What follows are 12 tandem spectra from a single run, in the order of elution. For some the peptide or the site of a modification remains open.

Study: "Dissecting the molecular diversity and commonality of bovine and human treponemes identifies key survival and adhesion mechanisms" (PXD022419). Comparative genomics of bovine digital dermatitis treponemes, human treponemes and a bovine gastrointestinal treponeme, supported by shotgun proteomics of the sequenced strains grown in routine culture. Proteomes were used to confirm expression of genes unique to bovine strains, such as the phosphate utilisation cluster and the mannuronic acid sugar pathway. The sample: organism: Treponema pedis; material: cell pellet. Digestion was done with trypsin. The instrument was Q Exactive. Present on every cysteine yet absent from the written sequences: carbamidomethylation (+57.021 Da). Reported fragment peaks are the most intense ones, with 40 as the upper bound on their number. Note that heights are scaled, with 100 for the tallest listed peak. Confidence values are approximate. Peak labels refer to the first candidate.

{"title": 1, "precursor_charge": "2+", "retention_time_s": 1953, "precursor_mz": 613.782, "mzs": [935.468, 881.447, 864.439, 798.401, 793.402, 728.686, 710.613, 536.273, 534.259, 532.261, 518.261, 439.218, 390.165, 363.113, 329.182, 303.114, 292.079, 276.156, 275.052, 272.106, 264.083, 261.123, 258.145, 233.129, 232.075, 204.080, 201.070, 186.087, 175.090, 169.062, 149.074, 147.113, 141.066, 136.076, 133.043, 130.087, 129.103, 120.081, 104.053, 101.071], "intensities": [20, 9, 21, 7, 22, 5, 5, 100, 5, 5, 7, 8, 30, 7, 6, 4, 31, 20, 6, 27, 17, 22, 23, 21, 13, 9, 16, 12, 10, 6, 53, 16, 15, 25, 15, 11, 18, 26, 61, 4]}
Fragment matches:
  147.113 y1
  276.156 y2
  439.218 y3
  536.273 y4
  793.402 y7
  864.439 y8
  935.468 y9
  292.079 b2
  363.113 b3
  129.103 y1-H2O
  130.087 y1-NH3
  258.145 y2-H2O
  518.261 y4-H2O
  264.083 a2
  204.080 internal CA-CO
  232.075 internal CA
  233.129 internal PY-CO
  261.123 internal PY
  303.114 internal CAA
  329.182 internal ASGL
  390.165 internal PYE
  104.053 imm(M)
  133.043 imm(C(cam))
  136.076 imm(Y)
Sequence: MCAASGLPYEK
Match probability: 0.99
Bonds covered: 7 of 10
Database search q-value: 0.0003
Residues the ladder does not order: M1-C2, S5-L7

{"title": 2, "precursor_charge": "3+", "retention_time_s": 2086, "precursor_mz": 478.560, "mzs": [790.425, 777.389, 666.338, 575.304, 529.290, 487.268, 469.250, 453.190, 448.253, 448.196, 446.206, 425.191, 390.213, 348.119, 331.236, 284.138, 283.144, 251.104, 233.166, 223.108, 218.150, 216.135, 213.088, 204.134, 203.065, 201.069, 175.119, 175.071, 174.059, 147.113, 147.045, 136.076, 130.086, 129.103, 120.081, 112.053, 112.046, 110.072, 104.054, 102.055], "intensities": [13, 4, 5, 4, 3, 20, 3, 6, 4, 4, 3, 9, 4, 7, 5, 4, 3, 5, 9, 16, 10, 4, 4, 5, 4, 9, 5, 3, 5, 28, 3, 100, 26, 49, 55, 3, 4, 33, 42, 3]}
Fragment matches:
  147.113 y1
  218.150 y2
  331.236 y3
  575.304 y5
  790.425 y7
  469.250 y8^2+
  129.103 y1-H2O
  130.086 y1-NH3
  175.071 internal DS-CO
  203.065 internal DS
  216.135 internal SK
  223.108 internal SY-CO
  251.104 internal SY
  102.055 imm(E)
  104.054 imm(M)
  120.081 imm(F)
  136.076 imm(Y)
Sequence: MDSYFSKEDLAK
Match probability: 0.99
Bonds covered: 6 of 11
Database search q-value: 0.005
Residues the ladder does not order: M1-Y4, S6-K7, E8-D9

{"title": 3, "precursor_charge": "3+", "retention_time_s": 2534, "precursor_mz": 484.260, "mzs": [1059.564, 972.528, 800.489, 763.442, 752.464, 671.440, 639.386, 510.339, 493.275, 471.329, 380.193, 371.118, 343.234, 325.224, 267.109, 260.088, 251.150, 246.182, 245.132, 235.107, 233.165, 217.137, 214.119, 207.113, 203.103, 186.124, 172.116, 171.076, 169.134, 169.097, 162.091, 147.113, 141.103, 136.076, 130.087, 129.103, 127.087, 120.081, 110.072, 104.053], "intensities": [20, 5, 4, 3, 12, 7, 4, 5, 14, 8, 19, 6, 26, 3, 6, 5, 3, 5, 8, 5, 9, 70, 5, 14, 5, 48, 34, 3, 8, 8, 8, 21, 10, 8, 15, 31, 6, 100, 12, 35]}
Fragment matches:
  147.113 y1
  246.182 y2
  343.234 y3
  471.329 y4
  671.440 y6
  800.489 y7
  972.528 y9
  1059.564 y10
  245.132 b2
  129.103 y1-H2O
  130.087 y1-NH3
  325.224 y3-H2O
  217.137 a2
  207.113 internal FS-CO
  235.107 internal FS
  260.088 internal SGD
  104.053 imm(M)
  120.081 imm(F)
Sequence: MLFSGDESLKPVK
Match probability: 0.99
Bonds covered: 9 of 12
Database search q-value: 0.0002
Residues the ladder does not order: M1-L2, G5-D6, S8-L9

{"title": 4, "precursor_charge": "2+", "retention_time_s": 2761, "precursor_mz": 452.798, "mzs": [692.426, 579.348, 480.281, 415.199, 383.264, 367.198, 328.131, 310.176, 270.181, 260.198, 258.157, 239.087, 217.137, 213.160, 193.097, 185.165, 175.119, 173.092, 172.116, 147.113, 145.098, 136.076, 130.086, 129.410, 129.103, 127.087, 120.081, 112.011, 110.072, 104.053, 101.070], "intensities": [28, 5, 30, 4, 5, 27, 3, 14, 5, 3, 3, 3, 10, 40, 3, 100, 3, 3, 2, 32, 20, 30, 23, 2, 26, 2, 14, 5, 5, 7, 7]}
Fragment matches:
  147.113 y1
  310.176 y2
  367.198 y3
  480.281 y4
  579.348 y5
  213.160 b2
  129.103 y1-H2O
  130.086 y1-NH3
  185.165 a2
  270.181 internal VIG
  383.264 internal IVIG
  136.076 imm(Y)
Sequence: LVIVIGYK
Match probability: 0.99
Bonds covered: 6 of 7
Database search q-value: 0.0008
Residues the ladder does not order: L1-V2

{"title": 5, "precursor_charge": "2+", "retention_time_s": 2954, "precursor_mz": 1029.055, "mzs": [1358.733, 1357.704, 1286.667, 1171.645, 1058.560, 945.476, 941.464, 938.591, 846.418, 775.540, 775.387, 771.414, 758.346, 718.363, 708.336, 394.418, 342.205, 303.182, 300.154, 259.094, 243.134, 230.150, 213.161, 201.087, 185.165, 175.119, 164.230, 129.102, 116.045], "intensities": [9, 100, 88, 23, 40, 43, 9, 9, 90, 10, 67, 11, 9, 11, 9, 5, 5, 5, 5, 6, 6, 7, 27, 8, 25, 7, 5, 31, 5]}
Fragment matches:
  175.119 y1
  303.182 y3
  718.363 y7
  775.387 y8
  846.418 y9
  945.476 y10
  1058.560 y11
  1171.645 y12
  1286.667 y13
  1357.704 y14
  213.161 b2
  342.205 b3
  771.414 b7
  758.346 y8-NH3
  185.165 a2
  230.150 internal TK
  243.134 internal LE
  259.094 internal EE
  300.154 internal ADL
Sequence: VLEETKADLLVAGPGFNAGR
Match probability: 0.99
Bonds covered: 12 of 19
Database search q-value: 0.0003
Residues the ladder does not order: V1-L2, E4-K6, P14-N17, A18-G19

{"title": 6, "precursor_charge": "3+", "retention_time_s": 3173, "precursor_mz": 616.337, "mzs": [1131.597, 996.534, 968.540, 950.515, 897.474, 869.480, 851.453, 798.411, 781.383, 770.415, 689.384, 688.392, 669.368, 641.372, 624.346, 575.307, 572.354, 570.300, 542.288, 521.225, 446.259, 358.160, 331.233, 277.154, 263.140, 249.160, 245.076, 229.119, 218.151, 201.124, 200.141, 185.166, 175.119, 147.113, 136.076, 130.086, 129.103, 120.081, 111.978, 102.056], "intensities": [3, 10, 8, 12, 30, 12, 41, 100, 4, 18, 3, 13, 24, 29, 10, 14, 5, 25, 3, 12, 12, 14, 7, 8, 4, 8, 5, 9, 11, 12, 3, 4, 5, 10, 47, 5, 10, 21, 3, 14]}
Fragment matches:
  147.113 y1
  218.151 y2
  331.233 y3
  446.259 y4
  575.307 y5
  688.392 y6
  851.453 y7
  950.515 y8
  570.300 b5
  669.368 b6
  798.411 b7
  897.474 b8
  996.534 b9
  129.103 y1-H2O
  130.086 y1-NH3
  200.141 y2-H2O
  201.124 y2-NH3
  781.383 b7-NH3
  641.372 a6
  770.415 a7
  869.480 a8
  229.119 internal VE
  245.076 internal ED
  249.160 internal YL-CO
  263.140 internal VY
  277.154 internal YL
  358.160 internal LED
  521.225 internal YLED
  102.056 imm(E)
  136.076 imm(Y)
Sequence: LRENGVEVVYLEDLAK
Match probability: 0.99
Bonds covered: 11 of 15
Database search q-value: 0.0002
Residues the ladder does not order: L1-G5

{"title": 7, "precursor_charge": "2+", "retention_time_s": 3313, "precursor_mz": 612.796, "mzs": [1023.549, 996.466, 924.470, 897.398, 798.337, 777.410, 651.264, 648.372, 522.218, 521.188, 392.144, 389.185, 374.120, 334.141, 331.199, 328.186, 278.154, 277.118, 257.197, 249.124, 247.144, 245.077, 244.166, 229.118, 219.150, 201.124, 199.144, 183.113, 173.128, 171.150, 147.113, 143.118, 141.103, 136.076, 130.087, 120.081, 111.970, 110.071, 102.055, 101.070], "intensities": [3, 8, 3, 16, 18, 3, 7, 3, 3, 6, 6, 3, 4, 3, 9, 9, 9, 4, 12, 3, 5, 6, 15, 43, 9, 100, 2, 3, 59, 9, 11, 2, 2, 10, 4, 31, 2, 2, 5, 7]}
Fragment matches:
  147.113 y1
  278.154 y2
  522.218 y4
  651.264 y5
  798.337 y6
  897.398 y7
  996.466 y8
  229.118 b2
  328.186 b3
  130.087 y1-NH3
  389.185 y3-H2O
  201.124 a2
  171.150 internal VV-CO
  199.144 internal VV
  219.150 internal VF-CO
  245.077 internal ED
  247.144 internal VF
  249.124 internal FE-CO
  277.118 internal FE
  374.120 internal EDE
  392.144 internal FED
  521.188 internal FEDE
  102.055 imm(E)
  120.081 imm(F)
Sequence: DLVVFEDEMK
Match probability: 0.99
Bonds covered: 7 of 9
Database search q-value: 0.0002
Residues the ladder does not order: D1-L2, D7-E8

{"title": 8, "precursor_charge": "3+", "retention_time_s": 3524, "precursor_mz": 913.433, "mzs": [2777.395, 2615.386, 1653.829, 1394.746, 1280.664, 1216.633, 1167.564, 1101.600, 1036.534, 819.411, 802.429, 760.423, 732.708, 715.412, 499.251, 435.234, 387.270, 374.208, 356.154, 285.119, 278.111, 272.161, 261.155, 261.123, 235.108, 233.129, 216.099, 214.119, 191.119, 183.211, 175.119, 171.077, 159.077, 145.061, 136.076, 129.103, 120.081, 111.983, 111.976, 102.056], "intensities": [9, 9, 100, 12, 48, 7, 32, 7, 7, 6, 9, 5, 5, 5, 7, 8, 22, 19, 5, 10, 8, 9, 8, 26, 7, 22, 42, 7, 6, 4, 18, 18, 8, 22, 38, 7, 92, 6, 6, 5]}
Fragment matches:
  175.119 y1
  387.270 y3
  1036.534 y8
  1167.564 y9
  1280.664 y10
  145.061 b2
  216.099 b3
  159.077 internal SA
  233.129 internal PY-CO
  235.108 internal FS
  261.123 internal PY
  278.111 internal NY
  374.208 internal PYI
  120.081 imm(F)
  136.076 imm(Y)
Sequence: SGAFSAGGYDGDPYILMNYKEDVIR
Match probability: 0.90
Bonds covered: 7 of 24
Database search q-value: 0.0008
Residues the ladder does not order: S1-G2, F4-I15, N18-D22, V23-I24

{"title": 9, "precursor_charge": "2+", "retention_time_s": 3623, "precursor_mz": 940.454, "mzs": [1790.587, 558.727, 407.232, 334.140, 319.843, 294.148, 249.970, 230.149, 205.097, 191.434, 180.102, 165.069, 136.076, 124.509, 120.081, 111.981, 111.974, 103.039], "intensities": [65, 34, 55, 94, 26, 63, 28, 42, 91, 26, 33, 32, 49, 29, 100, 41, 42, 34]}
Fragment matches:
  294.148 y2
  407.232 y3
  205.097 b2
  334.140 b3
  230.149 y2-CH4SO
  120.081 imm(F)
  136.076 imm(Y)
Sequence: FGEIM(ox)QQAEFYILM(ox)K
Match probability: 0.90
Bonds covered: 4 of 14
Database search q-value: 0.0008
Residues the ladder does not order: F1-G2, I4-I12, M14-K15

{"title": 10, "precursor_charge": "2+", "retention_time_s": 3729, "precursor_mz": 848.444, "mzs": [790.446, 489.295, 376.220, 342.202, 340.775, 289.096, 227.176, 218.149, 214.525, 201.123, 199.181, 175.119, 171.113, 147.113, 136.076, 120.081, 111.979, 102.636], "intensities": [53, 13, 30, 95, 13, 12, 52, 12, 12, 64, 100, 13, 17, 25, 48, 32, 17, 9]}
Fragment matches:
  147.113 y1
  218.149 y2
  376.220 y4
  790.446 y8
  227.176 b2
  342.202 b3
  201.123 y2-NH3
  199.181 a2
  171.113 internal IG
  289.096 internal GCA
  120.081 imm(F)
  136.076 imm(Y)
Sequence: LLDIGCAYGPFISAAK
Match probability: 0.90
Bonds covered: 6 of 15
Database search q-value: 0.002
Residues the ladder does not order: I4-Y8, G9-I12, S13-A14

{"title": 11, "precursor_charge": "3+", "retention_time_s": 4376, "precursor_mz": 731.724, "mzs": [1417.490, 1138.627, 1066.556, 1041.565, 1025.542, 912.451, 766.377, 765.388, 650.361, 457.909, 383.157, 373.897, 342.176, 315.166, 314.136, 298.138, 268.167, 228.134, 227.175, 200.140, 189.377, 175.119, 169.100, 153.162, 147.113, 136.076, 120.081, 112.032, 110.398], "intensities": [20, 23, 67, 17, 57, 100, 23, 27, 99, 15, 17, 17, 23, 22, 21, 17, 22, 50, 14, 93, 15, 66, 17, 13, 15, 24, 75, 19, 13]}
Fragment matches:
  175.119 y1
  650.361 y6
  765.388 y7
  912.451 y8
  1025.542 y9
  1138.627 y10
  228.134 b2
  342.176 b3
  200.140 a2
  227.175 internal II
  314.136 internal PDT
  315.166 internal NIS
  120.081 imm(F)
  136.076 imm(Y)
Sequence: NINISPDTSIIIFDGAAYLR
Match probability: 0.90
Bonds covered: 8 of 19
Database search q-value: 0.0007
Residues the ladder does not order: N1-I2, I4-I10, G15-L19

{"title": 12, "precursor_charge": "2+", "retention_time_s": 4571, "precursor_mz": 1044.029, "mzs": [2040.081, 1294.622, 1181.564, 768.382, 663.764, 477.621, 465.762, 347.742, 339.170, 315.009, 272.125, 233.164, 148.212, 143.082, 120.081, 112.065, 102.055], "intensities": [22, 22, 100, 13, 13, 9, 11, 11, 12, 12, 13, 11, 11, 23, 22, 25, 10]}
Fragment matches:
  1181.564 y11
  143.082 b2
  272.125 b3
  102.055 imm(E)
  120.081 imm(F)
Sequence: AAEFLNFIGDVYGVSSEIR
Match probability: 0.60
Also possible: none of these (confidence 0.40)